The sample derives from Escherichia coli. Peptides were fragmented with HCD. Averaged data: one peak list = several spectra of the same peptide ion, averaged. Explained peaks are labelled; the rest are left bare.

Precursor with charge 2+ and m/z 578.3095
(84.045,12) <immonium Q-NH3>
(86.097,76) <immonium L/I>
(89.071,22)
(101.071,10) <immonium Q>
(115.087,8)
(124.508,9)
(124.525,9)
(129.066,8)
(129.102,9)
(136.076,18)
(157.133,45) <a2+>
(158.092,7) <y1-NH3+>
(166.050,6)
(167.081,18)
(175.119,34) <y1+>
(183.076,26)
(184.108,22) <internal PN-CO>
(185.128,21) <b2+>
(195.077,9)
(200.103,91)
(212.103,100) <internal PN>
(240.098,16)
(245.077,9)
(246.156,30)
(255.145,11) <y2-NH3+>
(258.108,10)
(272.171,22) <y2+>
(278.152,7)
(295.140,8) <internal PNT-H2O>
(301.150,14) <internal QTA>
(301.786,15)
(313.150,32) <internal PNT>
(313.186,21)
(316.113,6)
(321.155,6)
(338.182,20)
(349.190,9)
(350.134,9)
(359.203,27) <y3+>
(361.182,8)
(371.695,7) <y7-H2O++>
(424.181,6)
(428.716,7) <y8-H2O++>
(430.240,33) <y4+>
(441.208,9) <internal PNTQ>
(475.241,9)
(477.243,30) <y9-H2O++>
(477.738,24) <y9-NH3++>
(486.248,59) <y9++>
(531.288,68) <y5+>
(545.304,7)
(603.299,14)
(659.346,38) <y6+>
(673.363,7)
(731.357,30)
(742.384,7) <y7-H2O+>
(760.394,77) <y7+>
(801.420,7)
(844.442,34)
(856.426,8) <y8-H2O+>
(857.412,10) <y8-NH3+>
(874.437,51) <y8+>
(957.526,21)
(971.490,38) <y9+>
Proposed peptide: LAPNTQTASPR
Posterior probability: 99%
Not ruled out: n/a
PTMs: none | Monoisotopic mass: 1154.6044 Da | Intensity explained: 63% | Protein's organism: Escherichia coli | Order taken from the database: L1-A2